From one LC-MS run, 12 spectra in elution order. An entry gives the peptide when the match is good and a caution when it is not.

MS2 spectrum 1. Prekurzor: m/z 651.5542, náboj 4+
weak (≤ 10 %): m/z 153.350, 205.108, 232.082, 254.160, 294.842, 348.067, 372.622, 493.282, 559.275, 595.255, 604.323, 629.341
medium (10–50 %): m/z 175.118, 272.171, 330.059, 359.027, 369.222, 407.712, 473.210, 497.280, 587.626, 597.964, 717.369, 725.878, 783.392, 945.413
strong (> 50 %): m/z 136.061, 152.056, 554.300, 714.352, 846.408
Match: RPSGTGTGPEDGRPS[+79.9663]LGSPYGQPPR 70%; RPSGTGTGPEDGRPSLGS[+79.9663]PYGQPPR 20%
The site of the modification is ambiguous.
Source protein: PDZ and LIM domain protein 4 (PDLIM4, P50479)
Observed mass: 2602.188 Da
Peak labels, taking the likeliest candidate: 175.118: y1 | 254.160: b2 | 272.171: y2 | 369.222: y3 | 407.712: y7 2+ | 497.280: y4 | 554.300: y5 | 714.352: b8 | 717.369: y6 | 725.878: y14-H3PO4 2+ | 783.392: y15-H3PO4 2+ | 846.408: b18-H3PO4 2+ | 945.413: y17 2+

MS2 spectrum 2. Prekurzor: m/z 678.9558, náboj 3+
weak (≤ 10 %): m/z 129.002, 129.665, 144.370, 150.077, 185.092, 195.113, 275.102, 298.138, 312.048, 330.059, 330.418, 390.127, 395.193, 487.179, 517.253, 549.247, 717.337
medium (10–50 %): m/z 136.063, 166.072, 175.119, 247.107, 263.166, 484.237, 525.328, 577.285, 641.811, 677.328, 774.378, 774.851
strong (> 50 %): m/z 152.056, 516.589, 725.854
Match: [-17.0265]-QYDPPAESQQSES[+79.9663]PPRR 75%; [-17.0265]-QYDPPAESQQS[+79.9663]ESPPRR 10%; [-17.0265]-QYDPPAES[+79.9663]QQSESPPRR 10%
The site of the modification is ambiguous.
Source protein: Kinesin light chain 3 (KLC3, Q6P597)
Observed mass: 2033.846 Da
Peak labels, taking the likeliest candidate: 175.119: y1 | 195.113: int(PP) | 247.107: a2 | 263.166: y4 2+ | 275.102: b2 | 298.138: int(PAE) | 390.127: b3 | 395.193: int(PPAE) | 487.179: b4 | 525.328: y4 | 549.247: y14 3+ | 577.285: y10-H3PO4 2+ | 641.811: y11-H3PO4 2+ | 677.328: y12-H3PO4 2+ | 725.854: y13-H3PO4 2+ | 774.378: y14-H3PO4 2+ | 774.851: y13 2+

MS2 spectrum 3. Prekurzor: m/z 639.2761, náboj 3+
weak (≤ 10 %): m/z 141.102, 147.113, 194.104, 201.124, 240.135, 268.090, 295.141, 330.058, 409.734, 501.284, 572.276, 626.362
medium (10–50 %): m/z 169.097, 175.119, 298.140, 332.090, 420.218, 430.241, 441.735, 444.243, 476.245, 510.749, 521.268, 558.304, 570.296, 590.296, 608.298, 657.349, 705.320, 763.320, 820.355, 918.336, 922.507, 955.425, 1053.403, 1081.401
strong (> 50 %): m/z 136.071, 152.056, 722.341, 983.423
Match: [-17.0265]-QS[+79.9663]LTHGSSGYINSTGSTR 35%; [-17.0265]-QSLT[+79.9663]HGSSGYINSTGSTR 25%; [-17.0265]-QSLTHGS[+79.9663]SGYINSTGSTR 20%; [-17.0265]-QSLTHGSS[+79.9663]GYINSTGSTR 5%
The site of the modification is ambiguous.
Source protein: Collagen alpha-1(XVII) chain (COL17A1, Q9UMD9)
Observed mass: 1914.806 Da
Peak labels, taking the likeliest candidate: 175.119: y1 | 295.141: b6-H3PO4 2+ | 420.218: y4 | 521.268: y5 | 590.296: y6-H2O | 608.298: y6 | 705.320: y7-NH3 | 722.341: y7 | 820.355: b9-H3PO4 | 918.336: b9 | 983.423: b10-H3PO4 | 1053.403: a10 | 1081.401: b10

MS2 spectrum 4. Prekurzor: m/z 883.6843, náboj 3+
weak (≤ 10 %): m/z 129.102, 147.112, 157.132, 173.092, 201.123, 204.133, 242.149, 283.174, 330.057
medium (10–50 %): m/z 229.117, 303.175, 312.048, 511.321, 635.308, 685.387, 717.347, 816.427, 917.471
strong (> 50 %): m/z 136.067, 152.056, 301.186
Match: LDSSEMDHS[+79.9663]ENEDYTMSSPLPGK 30%; LDSS[+79.9663]EMDHSENEDYTMSSPLPGK 30%; LDS[+79.9663]SEMDHSENEDYTMSSPLPGK 25%
The site of the modification is ambiguous.
Source protein: Sister chromatid cohesion protein PDS5 homolog B (PDS5B, Q9NTI5)
Observed mass: 2648.031 Da
Peak labels, taking the likeliest candidate: 129.102: y1-H2O | 147.112: y1 | 201.123: a2 | 204.133: y2 | 229.117: b2 | 283.174: y3-H2O | 301.186: y3 | 511.321: y5 | 685.387: y7 | 816.427: y8 | 917.471: y9

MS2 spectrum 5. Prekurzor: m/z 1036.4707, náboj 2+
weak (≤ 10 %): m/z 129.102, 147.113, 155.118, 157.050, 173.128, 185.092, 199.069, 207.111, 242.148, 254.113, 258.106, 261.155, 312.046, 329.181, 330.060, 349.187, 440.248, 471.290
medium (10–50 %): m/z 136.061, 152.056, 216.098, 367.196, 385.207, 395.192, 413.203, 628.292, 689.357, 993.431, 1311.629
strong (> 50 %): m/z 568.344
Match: QTSIQSPSSYGNSS[+79.9663]PPLNK 70%; QTSIQSPSSYGNS[+79.9663]SPPLNK 15%
The site of the modification is ambiguous.
Source protein: Tumor protein 63 (TP63, Q9H3D4)
Observed mass: 2070.927 Da
Peak labels, taking the likeliest candidate: 129.102: y1-H2O | 147.113: y1 | 185.092: int(SP) | 216.098: int(QS) | 242.148: int(IQ) | 261.155: y2 | 329.181: int(SIQ) | 413.203: b4-NH3 | 471.290: y4 | 568.344: y5 | 628.292: b6-NH3 | 993.431: y9

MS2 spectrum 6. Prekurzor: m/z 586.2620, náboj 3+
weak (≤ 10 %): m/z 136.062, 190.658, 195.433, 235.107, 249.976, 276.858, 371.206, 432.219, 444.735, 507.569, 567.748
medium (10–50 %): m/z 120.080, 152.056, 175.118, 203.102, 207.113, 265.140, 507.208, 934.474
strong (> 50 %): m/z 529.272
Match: SFQSLAC[+57.0215]S[+79.9663]PGLPAADR 80%; SFQS[+79.9663]LAC[+57.0215]SPGLPAADR 10%
The site of the modification is ambiguous.
Source protein: PDZ and LIM domain protein 2 (PDLIM2, Q96JY6)
Observed mass: 1755.764 Da
Peak labels, taking the likeliest candidate: 120.080: F immonium | 175.118: y1 | 207.113: a2 | 235.107: b2 | 265.140: y5 2+ | 432.219: y4 | 529.272: y5

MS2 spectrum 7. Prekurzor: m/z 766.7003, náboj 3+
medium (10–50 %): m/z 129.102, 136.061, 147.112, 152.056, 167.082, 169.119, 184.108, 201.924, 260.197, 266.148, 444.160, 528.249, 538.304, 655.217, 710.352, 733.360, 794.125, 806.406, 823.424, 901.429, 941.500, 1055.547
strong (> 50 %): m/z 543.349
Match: QMLATTSPALMNGSGQS[+79.9663]PSVLK 85%
Source protein: Dedicator of cytokinesis protein 9 (DOCK9, Q9BZ29)
Observed mass: 2297.079 Da
Order taken from the database: Q1-S7, P8-A9, L10-Q16, P18-V20
Peak labels: 129.102: y1-H2O | 147.112: y1 | 260.197: y2 | 528.249: b5-NH3 | 543.349: y5 | 710.352: y6 | 733.360: b7 | 901.429: b9 | 941.500: y10-H3PO4 | 1055.547: y11-H3PO4

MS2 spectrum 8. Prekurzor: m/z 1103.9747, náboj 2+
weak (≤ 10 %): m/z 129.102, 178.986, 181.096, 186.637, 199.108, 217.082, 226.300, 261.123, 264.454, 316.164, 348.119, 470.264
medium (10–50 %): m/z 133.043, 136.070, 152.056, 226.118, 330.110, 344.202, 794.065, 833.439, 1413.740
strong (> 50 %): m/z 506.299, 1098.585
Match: ESMC[+57.0215]STPAFPVS[+79.9663]PETPYVK 90%
Source protein: Tensin-3 (TNS3, Q68CZ2)
Observed mass: 2205.935 Da
Order taken from the database: E1-S2, C4-S12, P13-T15, P16-K19
Peak labels: 129.102: y1-H2O | 133.043: C(cam) immonium | 181.096: int(TP-H2O) | 199.108: int(TP) | 217.082: b2 | 261.123: int(PY) | 316.164: int(PAF) | 330.110: b3-H2O | 348.119: b3 | 506.299: y4 | 833.439: y7 | 1098.585: y10-H3PO4 | 1413.740: y13-H3PO4

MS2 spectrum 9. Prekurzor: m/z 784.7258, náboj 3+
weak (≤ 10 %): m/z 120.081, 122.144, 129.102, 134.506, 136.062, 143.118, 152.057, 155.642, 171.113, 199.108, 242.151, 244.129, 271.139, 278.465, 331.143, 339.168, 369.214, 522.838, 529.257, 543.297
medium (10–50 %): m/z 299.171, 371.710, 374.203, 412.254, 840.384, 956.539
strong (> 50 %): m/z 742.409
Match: AVQLMQQVASNGATLPSALS[+79.9663]ASK 50%; AVQLMQQVASNGATLPSALSAS[+79.9663]K 35%
The site of the modification is ambiguous.
Source protein: BAR/IMD domain-containing adapter protein 2 (BAIAP2, Q9UQB8)
Observed mass: 2351.156 Da
Peak labels, taking the likeliest candidate: 129.102: y1-H2O | 143.118: a2 | 171.113: b2 | 242.151: int(QL) | 299.171: b3 | 369.214: int(LPSA) | 371.710: y8-H3PO4 2+ | 374.203: y4-H3PO4 | 412.254: b4 | 543.297: b5 | 742.409: y8-H3PO4 | 840.384: y8 | 956.539: y10-H3PO4

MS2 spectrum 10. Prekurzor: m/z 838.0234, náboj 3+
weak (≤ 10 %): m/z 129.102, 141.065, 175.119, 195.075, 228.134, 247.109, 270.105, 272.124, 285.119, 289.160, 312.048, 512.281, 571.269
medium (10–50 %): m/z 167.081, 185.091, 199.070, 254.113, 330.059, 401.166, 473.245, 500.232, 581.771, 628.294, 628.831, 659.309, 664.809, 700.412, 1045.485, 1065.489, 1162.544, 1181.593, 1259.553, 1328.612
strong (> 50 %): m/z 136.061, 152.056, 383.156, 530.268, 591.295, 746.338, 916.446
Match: TLRFS[+79.9663]LC[+57.0215]S[+79.9663]DNLEGISEGPSNR 60%; T[+79.9663]LRFSLC[+57.0215]S[+79.9663]DNLEGISEGPSNR 25%
The site of the modification is ambiguous.
Source protein: GTPase-activating protein and VPS9 domain-containing protein 1 (GAPVD1, Q14C86)
Observed mass: 2511.048 Da
Peak labels, taking the likeliest candidate: 175.119: y1 | 289.160: y2 | 473.245: y4 | 530.268: y5 | 571.269: y11-NH3 2+ | 628.294: y12-NH3 2+ | 659.309: y6 | 700.412: b6-H3PO4 | 746.338: y7 | 916.446: y9 | 1045.485: y10

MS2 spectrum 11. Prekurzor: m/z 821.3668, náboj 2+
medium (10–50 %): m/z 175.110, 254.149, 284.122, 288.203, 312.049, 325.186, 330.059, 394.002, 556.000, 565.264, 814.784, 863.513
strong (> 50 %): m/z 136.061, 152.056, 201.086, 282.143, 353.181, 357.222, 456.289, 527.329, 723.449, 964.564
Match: [-17.0265]-QGLAETAS[+79.9663]PVAVS[+79.9663]LR 55%; [-17.0265]-QGLAET[+79.9663]ASPVAVS[+79.9663]LR 40%
The site of the modification is ambiguous.
Source protein: Pericentriolar material 1 protein (PCM1, Q15154)
Observed mass: 1640.719 Da
Peak labels, taking the likeliest candidate: 201.086: int(AE) | 254.149: a3 | 282.143: b3 | 288.203: y2 | 325.186: a4 | 353.181: b4 | 357.222: y3-H3PO4 | 456.289: y4-H3PO4 | 527.329: y5-H3PO4 | 565.264: b6-H2O | 723.449: y7-H3PO4

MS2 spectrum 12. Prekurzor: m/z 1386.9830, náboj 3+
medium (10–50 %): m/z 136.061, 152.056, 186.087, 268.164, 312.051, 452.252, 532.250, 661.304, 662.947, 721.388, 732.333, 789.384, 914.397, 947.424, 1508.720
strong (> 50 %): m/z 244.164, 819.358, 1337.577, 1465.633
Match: GPLPSPTAGLEESSGQGPSS[+79.9663]PVALLGQVQDFQQSAEC[+57.0215]QPK 65%; GPLPSPTAGLEESSGQGPS[+79.9663]SPVALLGQVQDFQQSAEC[+57.0215]QPK 15%
The site of the modification is ambiguous.
Observed mass: 4157.927 Da
Peak labels, taking the likeliest candidate: 186.087: int(GQ) | 244.164: y2 | 268.164: b3 | 452.252: b5 | 532.250: y4 | 661.304: y5 | 721.388: b8 | 732.333: y6 | 819.358: y7 | 947.424: y8 | 1337.577: y11 | 1465.633: y12 | 1508.720: b16

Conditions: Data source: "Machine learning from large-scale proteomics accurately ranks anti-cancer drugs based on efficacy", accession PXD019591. The sample under study is from Homo sapiens. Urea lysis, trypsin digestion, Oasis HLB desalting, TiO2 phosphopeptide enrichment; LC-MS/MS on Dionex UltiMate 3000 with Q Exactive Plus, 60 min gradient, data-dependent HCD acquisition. Digestion protease: trypsin. Mass spectrometer used: Q Exactive Plus.